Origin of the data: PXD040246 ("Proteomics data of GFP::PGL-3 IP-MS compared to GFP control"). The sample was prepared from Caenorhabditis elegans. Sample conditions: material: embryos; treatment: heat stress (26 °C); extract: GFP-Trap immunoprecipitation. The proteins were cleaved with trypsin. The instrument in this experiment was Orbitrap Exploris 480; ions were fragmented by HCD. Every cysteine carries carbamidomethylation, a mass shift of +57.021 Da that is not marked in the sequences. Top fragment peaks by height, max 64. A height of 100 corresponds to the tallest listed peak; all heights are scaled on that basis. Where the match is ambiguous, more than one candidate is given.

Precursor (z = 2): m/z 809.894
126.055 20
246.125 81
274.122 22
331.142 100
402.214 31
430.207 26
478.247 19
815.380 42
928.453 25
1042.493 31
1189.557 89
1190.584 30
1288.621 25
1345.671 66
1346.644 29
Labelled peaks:
246.125 a2+
274.122 b2+
331.142 b3+
402.214 a4+
430.207 b4+
478.247 y4+
815.380 y7+
928.453 y8+
1042.493 y9+
1189.557 y10+
1288.621 y11+
1345.671 y12+
Ranked matches:
1. CLGVFNLSSYTTEK 0.99
Explained intensity: 88% | Backbone bonds with an ion: 7 of 13 | Organism: Caenorhabditis elegans | Observed mass: 1617.773 Da | Stretches of unproven order: C1-L2, S8-Y10, T11-K14